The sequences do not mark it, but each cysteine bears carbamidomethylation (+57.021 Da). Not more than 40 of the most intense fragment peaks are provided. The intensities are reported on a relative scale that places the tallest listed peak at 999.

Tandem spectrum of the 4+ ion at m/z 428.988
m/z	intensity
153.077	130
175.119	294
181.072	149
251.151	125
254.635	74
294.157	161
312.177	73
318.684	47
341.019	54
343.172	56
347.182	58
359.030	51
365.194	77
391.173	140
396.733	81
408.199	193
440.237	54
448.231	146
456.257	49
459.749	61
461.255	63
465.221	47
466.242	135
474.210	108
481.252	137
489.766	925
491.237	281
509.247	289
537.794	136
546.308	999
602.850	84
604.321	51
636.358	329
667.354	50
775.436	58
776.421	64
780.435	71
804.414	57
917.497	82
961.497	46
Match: [Carbamyl]-HLNTLLGERPVQHR (99%)
PTMs: carbamylation on the N-terminus | Molecular formula: C73H121N27O21 | Monoisotopic mass: 1711.9230 Da | Matched intensity: 81% | Backbone bonds with an ion: 12 of 13 | Protein match: Macrophage-capping protein (CAPG, P40121) | Organism: Homo sapiens
Peak identities: {"546.308": "y9(2+)", "489.766": "y8(2+)", "636.358": "y5", "175.119": "y1", "509.247": "b4", "491.237": "b4-H2O", "408.199": "b3", "294.157": "b2", "181.072": "b1", "391.173": "b3-NH3", "481.252": "y8-NH3(2+)", "537.794": "y9-NH3(2+)", "153.077": "a1", "602.850": "y10(2+)", "396.733": "y6(2+)", "365.194": "internal-VQH", "312.177": "y2", "461.255": "y7(2+)", "775.436": "y6-NH3", "343.172": "internal-GER", "440.237": "y3", "604.321": "b5-H2O", "456.257": "internal-LGER", "318.684": "y5(2+)", "961.497": "y8-NH3"}

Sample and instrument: The sample was sourced from Homo sapiens. The sample: clinical group: histologically normal; time: adult; material: monocytes; extract: basic reversed-phase peptide fractionation; method: basic reversed-phase fractionation, LTQ Orbitrap Elite; fraction: 23. Fragmentation used: HCD.